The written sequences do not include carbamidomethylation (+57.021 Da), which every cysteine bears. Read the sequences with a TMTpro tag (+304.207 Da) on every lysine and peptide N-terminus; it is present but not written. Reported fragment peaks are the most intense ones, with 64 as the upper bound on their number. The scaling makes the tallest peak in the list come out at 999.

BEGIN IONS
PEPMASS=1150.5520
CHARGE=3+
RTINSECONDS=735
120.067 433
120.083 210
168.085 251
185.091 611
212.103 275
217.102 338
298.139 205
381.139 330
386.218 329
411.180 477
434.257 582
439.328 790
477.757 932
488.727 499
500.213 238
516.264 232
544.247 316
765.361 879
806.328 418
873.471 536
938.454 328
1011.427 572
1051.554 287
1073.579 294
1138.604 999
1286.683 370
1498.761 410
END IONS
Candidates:
1. EDPNLISVNNFEDCSLCPSVPIEHGFR | 90%
PTMs: only the fixed ones
Mass error: -0.3 ppm
Source protein: Protein TASOR (TASOR, Q9UK61)
Protein positions: 873-899
Protein's organism: Homo sapiens
Measured neutral mass: 3448.634 Da
Residues the ladder does not order: D2-L5, I6-S7, V8-N9, N10-C14, S15-C17, P18-S19, V20-E23, H24-R27
Peak annotations:
516.264 → y4
477.757 → y8++
1138.604 → y10
1498.761 → y13
434.257 → b1
873.471 → b5
1073.579 → b7
1286.683 → b9
120.083 → F immonium

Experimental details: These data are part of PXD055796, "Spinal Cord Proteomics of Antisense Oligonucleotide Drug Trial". Sample: Homo sapiens. Experimental condition: run type: fraction series; material: spinal cord tissue; extract: high-pH reversed-phase peptide fraction; fraction: 60. Digestion of the proteins employed trypsin. Fragmentation: HCD; instrument: Orbitrap Astral.